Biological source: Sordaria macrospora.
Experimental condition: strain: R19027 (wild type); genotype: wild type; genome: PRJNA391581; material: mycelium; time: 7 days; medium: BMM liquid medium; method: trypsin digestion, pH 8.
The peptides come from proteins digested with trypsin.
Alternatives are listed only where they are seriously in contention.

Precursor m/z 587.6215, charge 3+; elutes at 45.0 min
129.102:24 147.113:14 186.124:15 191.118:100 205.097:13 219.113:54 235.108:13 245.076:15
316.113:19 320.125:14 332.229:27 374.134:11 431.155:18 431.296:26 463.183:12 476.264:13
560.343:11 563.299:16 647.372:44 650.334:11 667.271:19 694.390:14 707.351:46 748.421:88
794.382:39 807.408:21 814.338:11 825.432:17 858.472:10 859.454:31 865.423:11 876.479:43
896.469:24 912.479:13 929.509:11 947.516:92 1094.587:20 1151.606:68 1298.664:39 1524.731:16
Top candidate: FAEDFGFAQTSEVGKK [0.99]
Modified residues: none
Calculated mass: 1759.8417 Da
Explained intensity: 80%
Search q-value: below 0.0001
Observed mass: 1759.843 Da
Labelled peaks: y1-H2O at 129.102, y1 at 147.113, int(GK) at 186.124, a2 at 191.118, int(FG) at 205.097, b2 at 219.113, int(ED) at 245.076, int(AED) at 316.113, int(DFG) at 320.125, y3 at 332.229, y4 at 431.296, b4 at 463.183, y5 at 560.343, y6 at 647.372, b6 at 667.271, y13++ at 707.351, y7 at 748.421, b7 at 814.338, y8-H2O at 858.472, y8-NH3 at 859.454, y8 at 876.479, y9-H2O at 929.509, y9 at 947.516, y10 at 1094.587, y11 at 1151.606, y12 at 1298.664, y14-H2O at 1524.731